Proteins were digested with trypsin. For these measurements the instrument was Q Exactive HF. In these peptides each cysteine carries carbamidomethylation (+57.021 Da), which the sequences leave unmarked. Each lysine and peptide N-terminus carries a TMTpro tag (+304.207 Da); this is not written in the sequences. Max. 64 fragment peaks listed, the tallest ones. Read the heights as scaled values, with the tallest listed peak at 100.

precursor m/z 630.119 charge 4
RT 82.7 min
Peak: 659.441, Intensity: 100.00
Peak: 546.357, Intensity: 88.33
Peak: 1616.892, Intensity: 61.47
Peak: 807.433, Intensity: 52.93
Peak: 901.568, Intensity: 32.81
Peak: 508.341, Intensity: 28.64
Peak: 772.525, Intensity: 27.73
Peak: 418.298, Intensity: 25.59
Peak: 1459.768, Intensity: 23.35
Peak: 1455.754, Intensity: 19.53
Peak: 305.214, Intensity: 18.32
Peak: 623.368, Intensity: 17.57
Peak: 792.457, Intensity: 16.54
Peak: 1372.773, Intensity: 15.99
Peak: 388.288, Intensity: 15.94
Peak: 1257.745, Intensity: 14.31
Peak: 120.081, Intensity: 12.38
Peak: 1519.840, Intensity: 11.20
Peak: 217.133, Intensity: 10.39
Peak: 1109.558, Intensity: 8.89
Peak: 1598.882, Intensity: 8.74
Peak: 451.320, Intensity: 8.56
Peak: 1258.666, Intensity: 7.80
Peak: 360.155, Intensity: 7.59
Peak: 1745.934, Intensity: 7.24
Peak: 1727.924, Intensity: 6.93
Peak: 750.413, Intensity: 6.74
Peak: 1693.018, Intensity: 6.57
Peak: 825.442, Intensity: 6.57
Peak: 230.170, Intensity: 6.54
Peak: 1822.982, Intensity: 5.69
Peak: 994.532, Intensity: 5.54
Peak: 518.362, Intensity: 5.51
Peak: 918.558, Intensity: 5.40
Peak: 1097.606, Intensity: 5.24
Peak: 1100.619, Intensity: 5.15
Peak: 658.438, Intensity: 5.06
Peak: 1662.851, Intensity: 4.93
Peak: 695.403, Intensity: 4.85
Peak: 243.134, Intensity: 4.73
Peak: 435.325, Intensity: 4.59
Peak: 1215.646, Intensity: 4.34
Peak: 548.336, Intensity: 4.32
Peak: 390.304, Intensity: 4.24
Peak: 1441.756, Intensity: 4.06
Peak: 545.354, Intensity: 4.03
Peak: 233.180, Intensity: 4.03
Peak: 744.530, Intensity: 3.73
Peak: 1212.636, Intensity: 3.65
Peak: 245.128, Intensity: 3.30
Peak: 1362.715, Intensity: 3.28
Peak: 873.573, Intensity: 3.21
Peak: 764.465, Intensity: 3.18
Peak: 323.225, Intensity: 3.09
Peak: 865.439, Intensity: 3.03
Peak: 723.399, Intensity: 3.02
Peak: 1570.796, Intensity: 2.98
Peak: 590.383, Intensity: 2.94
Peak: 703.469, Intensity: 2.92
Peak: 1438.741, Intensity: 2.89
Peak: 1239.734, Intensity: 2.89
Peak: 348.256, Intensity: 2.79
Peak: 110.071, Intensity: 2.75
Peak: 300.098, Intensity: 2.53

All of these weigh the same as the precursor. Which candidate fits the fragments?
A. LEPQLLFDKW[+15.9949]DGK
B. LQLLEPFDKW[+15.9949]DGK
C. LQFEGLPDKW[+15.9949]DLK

B

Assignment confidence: 0.90
Interpreted peaks:
120.081 → imm(F)
217.133 → int(PF-28)
243.134 → int(LE)
245.128 → int(PF)
305.214 → tag ion
360.155 → int(PFD)
390.304 → a1
418.298 → b1
451.320 → y1
508.341 → y2
518.362 → a2
546.357 → b2
548.336 → int(DK)
623.368 → y3
659.441 → b3
695.403 → int(FDK)
744.530 → a4
750.413 → int(DKW[+15.9949])
772.525 → b4
792.457 → int(PFDK)
807.433 → y4-18
825.442 → y4
865.439 → int(DKW[+15.9949]D)
873.573 → a5
901.568 → b5
994.532 → int(PFDKW[+15.9949])
1109.558 → int(PFDKW[+15.9949]D)
1239.734 → y5-18
1257.745 → y5
1372.773 → y6
1519.840 → y7
1598.882 → y8-18
1616.892 → y8
1693.018 → b9
1727.924 → y9-18
1745.934 → y9